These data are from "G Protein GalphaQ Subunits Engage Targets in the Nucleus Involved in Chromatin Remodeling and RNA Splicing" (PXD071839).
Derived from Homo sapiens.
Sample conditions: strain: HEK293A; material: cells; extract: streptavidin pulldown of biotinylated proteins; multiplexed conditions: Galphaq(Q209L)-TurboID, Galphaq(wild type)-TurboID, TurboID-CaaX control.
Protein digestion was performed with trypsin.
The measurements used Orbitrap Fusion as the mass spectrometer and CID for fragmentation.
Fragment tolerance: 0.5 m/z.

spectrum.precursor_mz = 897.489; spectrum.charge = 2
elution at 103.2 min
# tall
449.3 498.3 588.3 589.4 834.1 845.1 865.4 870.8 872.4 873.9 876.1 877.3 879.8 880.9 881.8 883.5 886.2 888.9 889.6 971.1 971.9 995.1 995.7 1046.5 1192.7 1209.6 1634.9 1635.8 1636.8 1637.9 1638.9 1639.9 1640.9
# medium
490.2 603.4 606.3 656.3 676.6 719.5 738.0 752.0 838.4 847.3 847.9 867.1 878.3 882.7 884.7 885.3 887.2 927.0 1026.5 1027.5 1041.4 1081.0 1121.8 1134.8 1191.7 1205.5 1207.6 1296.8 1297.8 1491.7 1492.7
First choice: [TMTpro]-GQLGTYTIASPPER
Confidence: firm, 98%
Modified residues: a TMTpro tag on the N-terminus | Chemical formula: C73[13C]7H129N19[15N]2O25 | Matched intensity: 16% | Bonds covered: 6 of 13 | Taxon: Homo sapiens | Residues the ladder does not order: G1-Q2, T5-I8, P11-R14
Peak labels: [(490.2, "b2"), (498.3, "y4"), (603.4, "b3"), (656.3, "y6"), (888.9, "parent-18^2"), (1134.8, "y10"), (1191.7, "y11 or b9-18"), (1209.6, "b9"), (1296.8, "b10"), (1297.8, "b10 isotope")]